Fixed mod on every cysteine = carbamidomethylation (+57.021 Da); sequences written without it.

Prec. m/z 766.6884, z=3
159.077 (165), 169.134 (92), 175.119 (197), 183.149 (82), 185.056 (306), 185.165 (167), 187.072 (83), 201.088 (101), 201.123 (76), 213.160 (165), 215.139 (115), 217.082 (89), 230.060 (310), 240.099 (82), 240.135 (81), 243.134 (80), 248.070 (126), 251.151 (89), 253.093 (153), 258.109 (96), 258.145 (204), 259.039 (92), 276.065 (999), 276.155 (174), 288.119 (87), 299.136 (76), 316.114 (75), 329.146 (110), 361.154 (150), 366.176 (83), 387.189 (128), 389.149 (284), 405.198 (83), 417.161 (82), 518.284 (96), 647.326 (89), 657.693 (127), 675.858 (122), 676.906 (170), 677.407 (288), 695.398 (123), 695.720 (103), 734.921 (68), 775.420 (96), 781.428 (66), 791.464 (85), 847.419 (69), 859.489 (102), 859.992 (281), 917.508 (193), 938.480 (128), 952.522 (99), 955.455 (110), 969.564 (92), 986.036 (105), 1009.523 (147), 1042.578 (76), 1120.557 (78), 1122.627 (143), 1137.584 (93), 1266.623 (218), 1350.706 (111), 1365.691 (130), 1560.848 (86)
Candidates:
- CDITDAEQVEQAYKEIEEK - 0.99
Molecular formula: C96H152N24O39S
Calculated mass: 2297.0369 Da
Precursor error: +2.8 ppm
Intensity explained: 42%
Cleavages seen: 13 of 18
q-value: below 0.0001
Organism: Streptomyces peucetius
Peak assignments:
ion	m/z
b2	276.065
b3	389.149
y10	1266.623
y2-H2O	258.145
y2	276.155
a3	361.154
y8	1009.523
y11	1365.691
y7	938.480
y3-H2O	387.189
a2	248.070
y16²⁺	955.455
internal AEQ	329.146
y4	518.284
y6	775.420
y9	1137.584
y5	647.326
internal TDA	288.119
y3	405.198
internal TDAE	417.161
y9-NH3	1120.557
internal DAE	316.114
y14²⁺	847.419

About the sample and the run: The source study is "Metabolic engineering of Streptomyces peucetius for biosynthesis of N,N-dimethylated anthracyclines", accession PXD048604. The specimen is from Streptomyces peucetius subsp. caesius. Digestion: trypsin. Instrument and fragmentation method: Q Exactive HF, HCD.